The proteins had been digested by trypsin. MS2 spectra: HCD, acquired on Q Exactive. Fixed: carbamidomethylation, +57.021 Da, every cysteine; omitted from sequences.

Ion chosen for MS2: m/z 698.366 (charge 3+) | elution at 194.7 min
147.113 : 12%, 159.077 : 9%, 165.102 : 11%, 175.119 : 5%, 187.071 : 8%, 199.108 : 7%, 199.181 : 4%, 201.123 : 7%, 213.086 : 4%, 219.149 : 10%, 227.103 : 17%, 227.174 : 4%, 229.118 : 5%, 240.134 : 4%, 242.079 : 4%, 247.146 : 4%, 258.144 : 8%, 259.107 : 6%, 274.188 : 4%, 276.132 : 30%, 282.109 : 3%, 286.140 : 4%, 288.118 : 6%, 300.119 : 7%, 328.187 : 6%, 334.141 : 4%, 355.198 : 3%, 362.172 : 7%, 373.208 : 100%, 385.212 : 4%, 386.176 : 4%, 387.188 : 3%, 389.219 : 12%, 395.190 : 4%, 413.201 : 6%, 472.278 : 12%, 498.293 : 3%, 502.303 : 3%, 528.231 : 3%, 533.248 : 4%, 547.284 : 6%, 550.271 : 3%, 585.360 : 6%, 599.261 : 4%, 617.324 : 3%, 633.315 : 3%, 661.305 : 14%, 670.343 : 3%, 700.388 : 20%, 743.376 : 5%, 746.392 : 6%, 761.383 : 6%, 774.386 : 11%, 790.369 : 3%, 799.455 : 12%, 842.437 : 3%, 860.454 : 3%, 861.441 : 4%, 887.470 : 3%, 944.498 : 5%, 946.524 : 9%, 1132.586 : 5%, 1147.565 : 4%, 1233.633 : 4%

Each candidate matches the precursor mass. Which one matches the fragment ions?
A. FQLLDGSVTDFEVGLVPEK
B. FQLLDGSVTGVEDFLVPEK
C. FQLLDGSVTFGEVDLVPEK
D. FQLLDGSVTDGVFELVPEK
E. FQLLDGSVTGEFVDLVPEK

Option E. Per candidate, the matched b and y ions number 12 for A, 12 for B, 14 for C, 12 for D and 16 for E.

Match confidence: 0.99
Marked peaks:
y1	147.11
int(TG)	159.08
int(GE)	187.07
int(PE-CO)	199.11
int(LL-CO)	199.18
int(VT)	201.12
int(FV-CO)	219.15
int(PE)	227.10
int(LL)	227.17
int(LD)	229.12
int(FV)	247.15
y2-H2O	258.14
b2-NH3	259.11
b2	276.13
int(LDG)	286.14
int(TGE)	288.12
int(VDL)	328.19
int(GEF)	334.14
y3-H2O	355.20
int(FVD)	362.17
y3	373.21
int(VTGE)	387.19
b3	389.22
y4	472.28
b4	502.30
y5	585.36
b5	617.32
y6	700.39
b7-H2O	743.38
b7	761.38
y7	799.46
b8-H2O	842.44
b8	860.45
y8	946.52
y10	1132.59
b11	1147.57
y11	1233.63